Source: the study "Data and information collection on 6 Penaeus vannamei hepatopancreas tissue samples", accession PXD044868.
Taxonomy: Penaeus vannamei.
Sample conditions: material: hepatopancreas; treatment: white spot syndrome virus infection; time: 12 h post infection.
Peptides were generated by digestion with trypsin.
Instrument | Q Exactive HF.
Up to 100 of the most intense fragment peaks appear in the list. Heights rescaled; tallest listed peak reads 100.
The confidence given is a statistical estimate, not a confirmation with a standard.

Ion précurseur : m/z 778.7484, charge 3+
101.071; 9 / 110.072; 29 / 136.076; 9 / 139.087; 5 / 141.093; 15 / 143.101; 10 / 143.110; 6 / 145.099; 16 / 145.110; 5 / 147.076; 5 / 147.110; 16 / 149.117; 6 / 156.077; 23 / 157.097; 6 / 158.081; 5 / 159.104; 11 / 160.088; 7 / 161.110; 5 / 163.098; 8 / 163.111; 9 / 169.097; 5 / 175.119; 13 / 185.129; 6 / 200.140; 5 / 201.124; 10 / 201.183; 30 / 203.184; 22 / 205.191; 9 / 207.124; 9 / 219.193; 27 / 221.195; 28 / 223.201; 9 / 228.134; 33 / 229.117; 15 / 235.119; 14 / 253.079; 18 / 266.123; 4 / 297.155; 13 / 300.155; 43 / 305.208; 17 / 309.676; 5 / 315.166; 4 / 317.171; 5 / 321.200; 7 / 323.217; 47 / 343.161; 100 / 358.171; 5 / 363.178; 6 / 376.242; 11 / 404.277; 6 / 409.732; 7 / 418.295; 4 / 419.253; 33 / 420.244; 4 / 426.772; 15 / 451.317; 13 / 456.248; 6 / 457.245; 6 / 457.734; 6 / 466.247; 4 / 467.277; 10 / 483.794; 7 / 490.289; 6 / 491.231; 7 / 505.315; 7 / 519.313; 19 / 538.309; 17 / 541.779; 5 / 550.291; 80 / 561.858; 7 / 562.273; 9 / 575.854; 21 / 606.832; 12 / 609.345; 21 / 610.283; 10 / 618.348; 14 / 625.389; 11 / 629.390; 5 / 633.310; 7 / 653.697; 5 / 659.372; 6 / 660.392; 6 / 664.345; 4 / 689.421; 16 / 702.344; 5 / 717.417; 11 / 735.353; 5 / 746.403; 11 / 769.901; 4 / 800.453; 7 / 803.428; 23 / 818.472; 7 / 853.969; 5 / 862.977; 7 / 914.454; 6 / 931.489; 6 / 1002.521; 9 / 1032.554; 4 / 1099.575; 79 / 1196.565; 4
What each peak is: {"147.08": "y1 +Q", "426.77": "b2 2+ +[+304.2054]-K[+304.2054]D", "483.79": "b3 2+ +N", "519.31": "b4 2+ +A", "575.85": "b5 2+ +L", "625.39": "b6 2+ +V", "689.42": "b7 2+ +Q", "862.98": "b10 2+ +MSE", "358.17": "y3-H2O", "853.97": "b10-H2O 2+", "101.07": "imm. Q", "110.07": "imm. H"}
Shortlist:
- [+304.2054]-K[+304.2054]DNALVQMSEPHQTQ (moderate)
Observed mass: 2333.223 Da